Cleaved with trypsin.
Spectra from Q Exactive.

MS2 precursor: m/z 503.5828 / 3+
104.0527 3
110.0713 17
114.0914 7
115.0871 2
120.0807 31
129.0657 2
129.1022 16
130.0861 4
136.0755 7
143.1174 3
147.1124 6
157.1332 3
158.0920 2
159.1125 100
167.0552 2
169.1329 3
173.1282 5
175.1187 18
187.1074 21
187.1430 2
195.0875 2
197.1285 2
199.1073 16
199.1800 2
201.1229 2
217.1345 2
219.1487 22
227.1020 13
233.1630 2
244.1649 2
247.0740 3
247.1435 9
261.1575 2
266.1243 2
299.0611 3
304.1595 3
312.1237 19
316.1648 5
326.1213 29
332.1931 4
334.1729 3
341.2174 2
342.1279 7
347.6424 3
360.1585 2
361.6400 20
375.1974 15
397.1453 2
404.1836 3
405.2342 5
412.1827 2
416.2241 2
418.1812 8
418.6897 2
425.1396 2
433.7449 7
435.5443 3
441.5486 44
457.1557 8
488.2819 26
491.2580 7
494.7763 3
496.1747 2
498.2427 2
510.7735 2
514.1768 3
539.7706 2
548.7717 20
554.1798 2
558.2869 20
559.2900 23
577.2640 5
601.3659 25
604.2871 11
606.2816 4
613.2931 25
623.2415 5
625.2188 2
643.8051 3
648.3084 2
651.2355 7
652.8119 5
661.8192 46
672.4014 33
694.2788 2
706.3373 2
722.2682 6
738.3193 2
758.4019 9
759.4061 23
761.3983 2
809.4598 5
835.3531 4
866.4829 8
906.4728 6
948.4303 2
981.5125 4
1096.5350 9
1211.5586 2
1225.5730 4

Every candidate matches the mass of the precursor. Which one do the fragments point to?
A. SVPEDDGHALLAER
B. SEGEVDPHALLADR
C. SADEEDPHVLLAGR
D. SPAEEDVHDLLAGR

Answer: A (SVPEDDGHALLAER). Matching b and y ions: 18 for A, 1 for B, 1 for C and 1 for D.

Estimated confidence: high, 99%
Identified fragments: 175.1187 y1 +R, 304.1595 y2 +E, 375.1974 y3 +A, 488.2819 y4 +L, 601.3659 y5 +L, 672.4014 y6 +A, 809.4598 y7 +H, 405.2342 y7++, 866.4829 y8 +G, 433.7449 y8++, 981.5125 y9 +D, 491.2580 y9++, 1096.5350 y10 +D, 548.7717 y10++, 1225.5730 y11 +E, 613.2931 y11++, 661.8192 y12++ +P, 441.5486 y12+++, 187.1074 b2 +SV, 158.0920 y1-NH3, 539.7706 y10-H2O++, 604.2871 y11-H2O++, 652.8119 y12-H2O++, 159.1125 a2, 169.1329 int VP-CO, 195.0875 int GH, 197.1285 int VP, 199.1073 int PE-CO, 227.1020 int PE, 266.1243 int GHA, 342.1279 int PED, 425.1396 int DDGH, 457.1557 int PEDD, 514.1768 int PEDDG, 651.2355 int PEDDGH, 110.0713 imm(H)